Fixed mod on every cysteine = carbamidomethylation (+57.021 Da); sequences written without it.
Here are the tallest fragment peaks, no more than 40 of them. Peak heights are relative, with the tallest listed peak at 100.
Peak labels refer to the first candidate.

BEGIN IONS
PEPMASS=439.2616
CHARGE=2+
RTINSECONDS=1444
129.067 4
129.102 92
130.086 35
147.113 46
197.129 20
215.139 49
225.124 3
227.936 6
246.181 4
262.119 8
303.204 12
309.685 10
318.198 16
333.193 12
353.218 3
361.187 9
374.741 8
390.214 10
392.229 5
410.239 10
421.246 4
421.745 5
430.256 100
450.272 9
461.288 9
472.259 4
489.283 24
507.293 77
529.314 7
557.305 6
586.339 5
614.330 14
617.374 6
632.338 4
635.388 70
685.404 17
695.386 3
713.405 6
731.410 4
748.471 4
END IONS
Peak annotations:
mz,ion
147.113,y1
246.181,y2
303.204,y3
450.272,y4
507.293,y5
635.388,y6
318.198,y6++
748.471,y7
374.741,y7++
632.338,b6
731.410,b7
129.102,y1-H2O
130.086,y1-NH3
309.685,y6-NH3++
225.124,b2-H2O
353.218,b3-H2O
410.239,b4-H2O
557.305,b5-H2O
614.330,b6-H2O
713.405,b7-H2O
215.139,a2
430.256,p-H2O++
262.119,int GFG
333.193,int KGF
361.187,int GFGV
390.214,int KGFG
Candidate: EIKGFGVK - 99%
PTMs: none
Chemical formula: C41H68N10O11
Theoretical neutral mass: 876.5069 Da
Precursor error: +2.0 ppm
Explained intensity: 84%
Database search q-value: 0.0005
Protein's organism: Heterocephalus glaber
Order taken from the database: none

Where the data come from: The study covers Mus musculus and Heterocephalus glaber. Experimental condition: extract: in-gel tryptic digest. Proteins were cut into peptides with trypsin. The measurements used Orbitrap Exploris 480 as the mass spectrometer and HCD for fragmentation.